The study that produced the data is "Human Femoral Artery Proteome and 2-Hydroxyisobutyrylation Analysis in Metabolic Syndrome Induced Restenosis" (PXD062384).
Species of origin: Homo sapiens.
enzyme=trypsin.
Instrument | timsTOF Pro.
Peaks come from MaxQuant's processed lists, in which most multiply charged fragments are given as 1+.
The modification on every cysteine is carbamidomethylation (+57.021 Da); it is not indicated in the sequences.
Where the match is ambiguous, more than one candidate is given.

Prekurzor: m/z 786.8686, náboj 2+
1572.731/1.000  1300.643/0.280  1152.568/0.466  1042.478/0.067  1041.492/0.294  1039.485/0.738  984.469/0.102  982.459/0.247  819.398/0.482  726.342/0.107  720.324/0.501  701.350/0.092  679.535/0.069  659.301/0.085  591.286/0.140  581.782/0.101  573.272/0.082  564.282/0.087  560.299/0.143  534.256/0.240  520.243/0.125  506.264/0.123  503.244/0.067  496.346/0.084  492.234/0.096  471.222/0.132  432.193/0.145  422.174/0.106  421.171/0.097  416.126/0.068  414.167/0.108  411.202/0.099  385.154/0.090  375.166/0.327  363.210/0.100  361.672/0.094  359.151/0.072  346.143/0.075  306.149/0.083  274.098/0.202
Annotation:
  560.299 y4
  720.324 y5 +C
  819.398 y6 +V
  982.459 y7 +Y
  1039.485 y8 +G
  520.243 y8(2+)
  1152.568 y9 +I
  421.171 b4
  534.256 b5 +I
  591.286 b6 +G
  573.272 b6-18
  506.264 a5
  1572.731 p
Assignment: GDTFIGYVCKCPR 99%
Modifications: only the fixed ones
Precursor mass error: +0.1 ppm
Source protein: EGF-like repeat and discoidin I-like domain-containing protein 3 (EDIL3, O43854)
Taxon: Homo sapiens
Precursor neutral mass: 1571.723 Da
Stretches of unproven order: G1-F4, K10-R13